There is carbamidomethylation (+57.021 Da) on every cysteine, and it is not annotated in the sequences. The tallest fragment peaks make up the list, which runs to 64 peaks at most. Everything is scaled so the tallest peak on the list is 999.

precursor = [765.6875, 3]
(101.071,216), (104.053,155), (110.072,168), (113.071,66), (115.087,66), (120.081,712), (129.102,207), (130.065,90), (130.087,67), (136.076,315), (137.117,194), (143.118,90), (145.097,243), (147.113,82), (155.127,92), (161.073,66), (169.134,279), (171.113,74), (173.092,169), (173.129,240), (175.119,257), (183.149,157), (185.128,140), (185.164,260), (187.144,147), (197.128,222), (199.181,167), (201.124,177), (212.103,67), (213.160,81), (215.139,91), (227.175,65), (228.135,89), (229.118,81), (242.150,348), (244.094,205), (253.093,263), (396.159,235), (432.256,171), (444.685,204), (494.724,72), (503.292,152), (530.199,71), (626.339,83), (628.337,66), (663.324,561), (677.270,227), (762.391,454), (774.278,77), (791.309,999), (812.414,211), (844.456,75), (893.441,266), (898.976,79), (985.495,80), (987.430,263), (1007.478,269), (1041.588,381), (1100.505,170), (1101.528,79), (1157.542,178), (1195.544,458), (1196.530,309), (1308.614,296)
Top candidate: N[Deamidated]HYNFNPVIGMNMVCAGSLR
P(correct): 95%
Alternative assignments: n/a
Modifications: deamidation on N1
Formula: C98H151N29O29S3
Precursor mass error: +0.5 ppm
From protein: Granzyme A (GZMA, P12544)
Taxon: Homo sapiens
Precursor neutral mass: 2294.041 Da
Order not shown by the fragments: N1-H2, Y3-N4, G17-L19
Labelled peaks: 791.309 b6 | 120.081 imm F | 663.324 y6 | 1195.544 y11 | 762.391 y7 | 136.076 imm Y | 1308.614 y12 | 169.134 int(PV-CO) | 1007.478 y9 | 893.441 y8 | 987.430 b8 | 253.093 b2 | 185.164 int(VI-CO) | 175.119 y1 | 173.129 int(SL-CO) | 396.159 b6(2+) | 677.270 b5 | 197.128 int(PV) | 444.685 b7(2+) | 1157.542 b10 | 201.124 int(SL) | 432.256 y4 | 1100.505 b9 | 110.072 imm H | 104.053 imm M | 503.292 y5 | 143.118 int(IG-CO) | 213.160 int(VI) | 774.278 b6-NH3 | 171.113 int(IG) | 530.199 b4 | 212.103 int(NP)

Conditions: Organism: Homo sapiens. Conditions of this sample: material: formalin-fixed paraffin-embedded tumor tissue; clinical group: diffuse large B-cell lymphoma; mixed: patient tumor and super-SILAC cell line standard; extract: tryptic peptides, strong anion exchange fractionation. Protein digestion was performed with trypsin. Precursor fragmentation: HCD.